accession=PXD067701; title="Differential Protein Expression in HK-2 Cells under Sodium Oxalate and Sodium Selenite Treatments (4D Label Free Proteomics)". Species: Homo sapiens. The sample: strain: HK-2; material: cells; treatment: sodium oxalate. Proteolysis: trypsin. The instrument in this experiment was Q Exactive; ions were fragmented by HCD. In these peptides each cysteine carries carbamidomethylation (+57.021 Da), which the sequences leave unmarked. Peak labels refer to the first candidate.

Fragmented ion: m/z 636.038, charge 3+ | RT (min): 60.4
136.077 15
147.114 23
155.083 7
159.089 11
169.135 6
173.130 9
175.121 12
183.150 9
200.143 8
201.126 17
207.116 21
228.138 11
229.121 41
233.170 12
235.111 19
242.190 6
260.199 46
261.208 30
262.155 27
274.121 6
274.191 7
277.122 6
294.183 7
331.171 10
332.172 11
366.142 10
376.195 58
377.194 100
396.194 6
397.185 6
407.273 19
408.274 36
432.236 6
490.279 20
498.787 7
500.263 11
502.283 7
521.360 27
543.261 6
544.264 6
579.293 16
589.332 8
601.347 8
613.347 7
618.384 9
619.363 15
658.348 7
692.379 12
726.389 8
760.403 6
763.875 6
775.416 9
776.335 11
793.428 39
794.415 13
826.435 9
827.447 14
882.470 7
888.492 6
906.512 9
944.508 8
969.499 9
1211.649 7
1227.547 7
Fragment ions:
* 175.121 = y(1)
* 262.155 = y(2)
* 589.332 = y(5)
* 726.389 = y(6)
* 882.470 = y(8)
* 1211.649 = y(11)
Top hit: KPVSVAISLEGVHVIDSR, 0.90
Modifications: none
Chemical formula: C84H144N24O26
Calculated monoisotopic mass: 1905.0684 Da
Explained intensity: 7%
Bond coverage: 6 of 17
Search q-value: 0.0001
Protein: FERM domain-containing protein 8 (FRMD8, Q9BZ67)
Residues: 290-307
Taxon: Homo sapiens
Measured neutral mass: 1905.092 Da